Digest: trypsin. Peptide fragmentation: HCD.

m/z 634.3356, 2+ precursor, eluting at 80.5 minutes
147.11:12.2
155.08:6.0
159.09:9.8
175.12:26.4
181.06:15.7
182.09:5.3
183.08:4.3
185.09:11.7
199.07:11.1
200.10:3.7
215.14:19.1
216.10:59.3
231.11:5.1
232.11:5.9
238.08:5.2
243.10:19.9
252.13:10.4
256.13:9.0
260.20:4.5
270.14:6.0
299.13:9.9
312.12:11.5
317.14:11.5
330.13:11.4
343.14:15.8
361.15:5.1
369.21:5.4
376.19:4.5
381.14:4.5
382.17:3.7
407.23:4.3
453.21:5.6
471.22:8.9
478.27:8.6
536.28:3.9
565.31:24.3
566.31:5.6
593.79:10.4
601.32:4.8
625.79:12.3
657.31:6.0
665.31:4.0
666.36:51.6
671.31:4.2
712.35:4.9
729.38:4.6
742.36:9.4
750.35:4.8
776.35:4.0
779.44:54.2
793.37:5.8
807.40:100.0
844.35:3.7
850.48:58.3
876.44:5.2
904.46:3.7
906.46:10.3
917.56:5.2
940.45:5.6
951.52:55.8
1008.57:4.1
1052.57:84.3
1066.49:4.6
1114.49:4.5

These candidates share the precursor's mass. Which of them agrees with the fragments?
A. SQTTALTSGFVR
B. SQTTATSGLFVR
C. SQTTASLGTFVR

SQTTALTSGFVR, labeled A.

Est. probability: 99%
Fragment matches:
175.12,y1
478.27,y4
565.31,y5
666.36,y6
779.44,y7
850.48,y8
951.52,y9
1052.57,y10
216.10,b2
317.14,b3
199.07,b2-NH3
299.13,b3-H2O
471.22,b5-H2O
215.14,LT internal
Likely interfering peptide: LSC[Carbamidomethyl]VPTTFGER (2+), giving b3 361.15, y7 807.40, y8 906.46, y9 1066.49